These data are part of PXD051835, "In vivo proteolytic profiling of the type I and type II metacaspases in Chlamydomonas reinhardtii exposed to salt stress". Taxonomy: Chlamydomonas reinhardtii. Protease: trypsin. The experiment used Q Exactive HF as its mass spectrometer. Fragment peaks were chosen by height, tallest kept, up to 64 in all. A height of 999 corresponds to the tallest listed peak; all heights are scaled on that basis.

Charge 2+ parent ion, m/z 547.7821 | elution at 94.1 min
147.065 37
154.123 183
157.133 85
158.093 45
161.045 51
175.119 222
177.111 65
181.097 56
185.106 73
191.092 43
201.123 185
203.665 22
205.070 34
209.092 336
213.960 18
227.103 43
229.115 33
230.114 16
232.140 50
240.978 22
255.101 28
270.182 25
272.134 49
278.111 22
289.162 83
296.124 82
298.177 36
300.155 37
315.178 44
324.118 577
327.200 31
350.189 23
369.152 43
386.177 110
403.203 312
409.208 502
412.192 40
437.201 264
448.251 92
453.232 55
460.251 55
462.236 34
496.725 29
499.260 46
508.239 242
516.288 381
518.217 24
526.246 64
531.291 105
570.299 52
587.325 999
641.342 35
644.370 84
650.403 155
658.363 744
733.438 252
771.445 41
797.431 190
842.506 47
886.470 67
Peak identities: 175.119 y1 +R; 289.162 y2 +N; 403.203 y3 +N; 516.288 y4 +I; 587.325 y5 +A; 658.363 y6 +A; 771.445 y7 +L; 886.470 y8 +D; 209.092 b2 +(pyro)-QP; 324.118 b3 +D; 437.201 b4 +L; 508.239 b5 +A; 158.093 y1-NH3; 272.134 y2-NH3; 386.177 y3-NH3; 499.260 y4-NH3; 570.299 y5-NH3; 641.342 y6-NH3; 181.097 a2; 296.124 a3; 409.208 a4; 300.155 int. DLA
Rank 1: (pyro)-QPDLAAINNR - 0.99
PTMs: cyclisation to pyroglutamate on the N-terminus | Formula: C46H75N15O16 | Mass error: -1.8 ppm | Cleavages seen: 8 of 9 | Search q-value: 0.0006 | Order not fixed by the main ion series: Q1-P2